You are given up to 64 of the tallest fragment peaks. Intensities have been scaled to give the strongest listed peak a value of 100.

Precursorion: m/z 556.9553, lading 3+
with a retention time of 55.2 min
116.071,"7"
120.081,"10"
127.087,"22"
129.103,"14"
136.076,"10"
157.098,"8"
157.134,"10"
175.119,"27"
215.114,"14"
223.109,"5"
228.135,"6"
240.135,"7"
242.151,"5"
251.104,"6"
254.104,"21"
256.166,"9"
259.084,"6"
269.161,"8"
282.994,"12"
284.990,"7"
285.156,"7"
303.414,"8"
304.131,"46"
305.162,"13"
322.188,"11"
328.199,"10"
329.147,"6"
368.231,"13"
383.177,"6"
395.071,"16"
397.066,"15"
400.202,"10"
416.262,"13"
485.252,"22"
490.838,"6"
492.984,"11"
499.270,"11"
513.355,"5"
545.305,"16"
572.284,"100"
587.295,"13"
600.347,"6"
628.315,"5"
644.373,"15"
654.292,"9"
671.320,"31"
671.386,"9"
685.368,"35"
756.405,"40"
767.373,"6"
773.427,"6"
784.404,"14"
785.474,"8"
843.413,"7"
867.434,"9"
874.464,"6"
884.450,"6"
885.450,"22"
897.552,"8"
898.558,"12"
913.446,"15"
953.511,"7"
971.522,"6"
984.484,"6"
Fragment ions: 175.119 y1 +R, 322.188 y2 +F, 485.252 y3 +Y, 572.284 y4 +S, 685.368 y5 +I, 756.405 y6 +A, 885.450 y7 +E, 671.320 b6, 784.404 b7 +I, 913.446 b8 +E, 984.484 b9 +A, 305.162 y2-NH3, 867.434 y7-H2O, 383.177 b3-H2O, 654.292 b6-NH3, 767.373 b7-NH3, 223.109 internal SY-CO, 251.104 internal SY, 285.156 internal NGI, 120.081 imm(F), 136.076 imm(Y)
Proposed peptide: [+27.9949]-M[+15.9949]PKVNGIEAISYFR [45%]; M[+15.9949]PK[+27.9949]VNGIEAISYFR [35%]; something else [20%]
Source protein: Putative Response regulator, CheY-like (NITINOP_1548, A0A0S4KVV2)
Protein positions: 74-87
Protein's organism: Candidatus Nitrospira
Precursor neutral mass: 1667.844 Da

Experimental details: Sample from Candidatus Nitrospira inopinata. Digestion was done with trypsin. Which instrument and fragmentation? Q Exactive HF and HCD.